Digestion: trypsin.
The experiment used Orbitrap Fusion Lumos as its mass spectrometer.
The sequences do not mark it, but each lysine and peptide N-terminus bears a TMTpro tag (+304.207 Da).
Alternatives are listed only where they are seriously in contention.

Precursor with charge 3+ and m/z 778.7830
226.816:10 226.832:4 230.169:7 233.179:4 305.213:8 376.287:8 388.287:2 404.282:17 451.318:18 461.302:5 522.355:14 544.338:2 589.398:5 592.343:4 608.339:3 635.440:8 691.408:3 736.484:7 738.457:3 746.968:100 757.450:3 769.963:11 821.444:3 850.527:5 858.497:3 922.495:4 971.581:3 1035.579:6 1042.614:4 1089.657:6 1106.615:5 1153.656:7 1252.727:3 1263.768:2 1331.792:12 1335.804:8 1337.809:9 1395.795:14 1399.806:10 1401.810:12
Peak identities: 451.318 (y1 +K), 736.484 (y4 +ATL), 757.450 (prec-CH4SO+++), 305.213 (cleaved tag)
Best candidate: LM[Oxidation]GAEVIPVHSGSATLK
Confidence: toss-up, 60%
Close rivals: none of these, toss-up, 40%
Apparently also in the isolation window: VGM[Oxidation]VNTLAK, charge 2, m/z 778.97; its peaks: 461.302 (b2), 522.355 (y2), 608.339 (b3), 635.440 (y3), 850.527 (y5), 922.495 (b6), 1035.579 (b7), 1106.615 (b8), 1153.656 (y8)